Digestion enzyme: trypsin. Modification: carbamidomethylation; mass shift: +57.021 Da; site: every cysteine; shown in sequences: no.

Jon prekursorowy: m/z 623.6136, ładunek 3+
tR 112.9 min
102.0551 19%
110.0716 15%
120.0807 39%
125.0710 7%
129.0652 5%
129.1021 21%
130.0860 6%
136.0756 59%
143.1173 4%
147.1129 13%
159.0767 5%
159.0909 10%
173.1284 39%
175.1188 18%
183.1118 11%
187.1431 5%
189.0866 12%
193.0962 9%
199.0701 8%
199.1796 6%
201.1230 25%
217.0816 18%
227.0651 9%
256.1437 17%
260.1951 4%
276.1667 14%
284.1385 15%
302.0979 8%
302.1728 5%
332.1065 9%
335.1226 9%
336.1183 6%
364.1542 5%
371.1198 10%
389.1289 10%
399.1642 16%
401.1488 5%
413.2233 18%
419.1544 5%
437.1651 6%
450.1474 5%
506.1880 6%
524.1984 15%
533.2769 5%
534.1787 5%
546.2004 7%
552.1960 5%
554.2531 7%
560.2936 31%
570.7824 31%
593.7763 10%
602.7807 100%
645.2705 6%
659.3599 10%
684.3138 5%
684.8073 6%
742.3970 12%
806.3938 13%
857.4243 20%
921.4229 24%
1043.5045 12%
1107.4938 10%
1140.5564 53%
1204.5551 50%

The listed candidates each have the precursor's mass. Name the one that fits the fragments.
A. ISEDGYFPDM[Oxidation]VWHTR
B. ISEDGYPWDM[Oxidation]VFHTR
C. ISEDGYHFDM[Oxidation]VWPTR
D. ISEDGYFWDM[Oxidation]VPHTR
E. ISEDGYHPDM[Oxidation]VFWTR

Best fit: B

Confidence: 0.99
Assignments:
immonium E	102.0551
immonium H	110.0716
immonium F	120.0807
immonium Y	136.0756
immonium W	159.0909
a2	173.1284
y1	175.1188
b2-H2O	183.1118
int SE-CO	189.0866
int SE-H2O	199.0701
b2	201.1230
int SE	217.0816
int PW-CO	256.1437
y2	276.1667
int PW	284.1385
int EDG	302.0979
a3	302.1728
int SED	332.1065
int DGY	336.1183
int SEDG	389.1289
int PWD	399.1642
y3	413.2233
int PWDM[Oxidation]	546.2004
y8++	554.2531
y4	560.2936
y9-CH4SO++	570.7824
y9-H2O++	593.7763
y9++	602.7807
int PWDM[Oxidation]V	645.2705
y5	659.3599
y10++	684.3138
y6-CH4SO	742.3970
y6	806.3938
y7-CH4SO	857.4243
y7	921.4229
y8-CH4SO	1043.5045
y8	1107.4938
y9-CH4SO	1140.5564
y9	1204.5551